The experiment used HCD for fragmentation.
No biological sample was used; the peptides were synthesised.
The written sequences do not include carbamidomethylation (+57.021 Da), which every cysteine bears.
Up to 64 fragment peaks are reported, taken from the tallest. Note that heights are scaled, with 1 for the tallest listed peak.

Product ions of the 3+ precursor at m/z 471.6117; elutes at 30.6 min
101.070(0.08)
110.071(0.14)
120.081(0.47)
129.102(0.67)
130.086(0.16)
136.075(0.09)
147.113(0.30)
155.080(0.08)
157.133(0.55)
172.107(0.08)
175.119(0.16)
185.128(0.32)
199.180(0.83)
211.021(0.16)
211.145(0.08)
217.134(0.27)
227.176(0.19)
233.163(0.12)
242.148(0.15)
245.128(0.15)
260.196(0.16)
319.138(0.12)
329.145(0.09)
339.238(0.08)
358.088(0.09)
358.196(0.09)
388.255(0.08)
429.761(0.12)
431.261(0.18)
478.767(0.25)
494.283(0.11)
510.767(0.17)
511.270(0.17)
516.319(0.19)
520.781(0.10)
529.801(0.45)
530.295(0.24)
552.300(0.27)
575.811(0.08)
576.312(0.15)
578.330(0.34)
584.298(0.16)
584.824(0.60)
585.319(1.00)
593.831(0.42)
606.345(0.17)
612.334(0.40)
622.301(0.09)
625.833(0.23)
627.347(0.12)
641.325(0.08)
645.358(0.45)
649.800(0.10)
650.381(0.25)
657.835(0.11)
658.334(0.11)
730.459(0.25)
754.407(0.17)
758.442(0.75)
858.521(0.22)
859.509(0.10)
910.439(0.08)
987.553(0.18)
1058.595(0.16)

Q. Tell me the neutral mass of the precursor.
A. Multiplying (m/z − 1.00728) by 3 gives a neutral mass of 1411.813 Da.

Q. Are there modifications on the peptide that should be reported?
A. No modification to report.

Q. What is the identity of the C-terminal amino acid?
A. K, lysine.

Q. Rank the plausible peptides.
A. {"LLQAEQSLRNLK": "99%"}

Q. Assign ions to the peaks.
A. {"y10-NH3^2": 585.319, "a2": 199.180, "y1-H2O": 129.102, "y10-H2O^2": 584.824, "y9^2": 529.801, "y10^2": 593.831, "y1": 147.113, "y6": 730.459, "y11^2": 650.381, "y7": 858.521, "b2": 227.176, "y8": 987.553, "y9": 1058.595, "y2": 260.196, "y1-NH3": 130.086, "y7^2": 429.761, "y8^2": 494.283, "internal-QAE": 329.145, "imm. Q": 101.070}

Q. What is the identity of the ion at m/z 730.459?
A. Ion: y6. m/z: 730.459. Corresponds to the last 6 residues (SLRNLK), charge 1+.